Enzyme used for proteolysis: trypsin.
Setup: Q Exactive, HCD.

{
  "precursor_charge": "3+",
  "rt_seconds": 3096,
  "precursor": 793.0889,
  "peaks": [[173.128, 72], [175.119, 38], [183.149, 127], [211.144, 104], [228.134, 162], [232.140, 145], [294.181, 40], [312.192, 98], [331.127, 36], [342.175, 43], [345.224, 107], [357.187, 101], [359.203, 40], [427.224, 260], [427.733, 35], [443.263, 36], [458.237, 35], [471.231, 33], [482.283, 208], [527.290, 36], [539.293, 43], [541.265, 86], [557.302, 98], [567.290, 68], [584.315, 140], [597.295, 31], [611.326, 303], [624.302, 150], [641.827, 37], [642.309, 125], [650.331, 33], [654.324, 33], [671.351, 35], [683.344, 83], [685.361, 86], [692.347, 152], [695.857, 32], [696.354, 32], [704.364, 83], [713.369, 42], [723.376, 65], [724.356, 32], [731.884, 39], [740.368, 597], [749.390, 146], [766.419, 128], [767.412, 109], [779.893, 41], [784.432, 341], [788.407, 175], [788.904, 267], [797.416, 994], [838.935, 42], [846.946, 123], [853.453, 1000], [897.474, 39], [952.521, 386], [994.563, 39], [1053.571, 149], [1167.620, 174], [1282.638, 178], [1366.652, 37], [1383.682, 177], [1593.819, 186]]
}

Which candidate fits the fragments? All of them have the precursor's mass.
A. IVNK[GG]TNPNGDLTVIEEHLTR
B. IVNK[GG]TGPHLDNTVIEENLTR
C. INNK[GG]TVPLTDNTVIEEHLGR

Which one? C, INNK[GG]TVPLTDNTVIEEHLGR.

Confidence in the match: very strong, 99%
Peak assignments:
  175.119 y1 +R
  232.140 y2 +G
  345.224 y3 +L
  482.283 y4 +H
  611.326 y5 +E
  740.368 y6 +E
  853.453 y7 +I
  952.521 y8 +V
  1053.571 y9 +T
  527.290 y9^2
  1167.620 y10 +N
  1282.638 y11 +D
  641.827 y11^2
  1383.682 y12 +T
  692.347 y12^2
  1593.819 y14 +PL
  797.416 y14^2
  846.946 y15^2 +V
  897.474 y16^2 +T
  228.134 b2 +IN
  342.175 b3 +N
  584.315 b4 +K[GG]
  685.361 b5 +T
  784.432 b6 +V
  994.563 b8 +PL
  713.369 b12^2
  1366.652 y12-NH3
  683.344 y12-H2O^2
  788.407 y14-H2O^2
  788.904 y14-NH3^2
  567.290 b4-NH3
  766.419 b6-H2O
  767.412 b6-NH3
  704.364 b12-H2O^2
  183.149 internal PL-CO
  211.144 internal PL
  294.181 internal PLT-H2O
  312.192 internal PLT
  331.127 internal TDN
  357.187 internal NK[GG]
  443.263 internal K[GG]TV
  458.237 internal NK[GG]T
  471.231 internal NNK[GG]
  541.265 internal PLTDN
  557.302 internal NK[GG]TV
  642.309 internal PLTDNT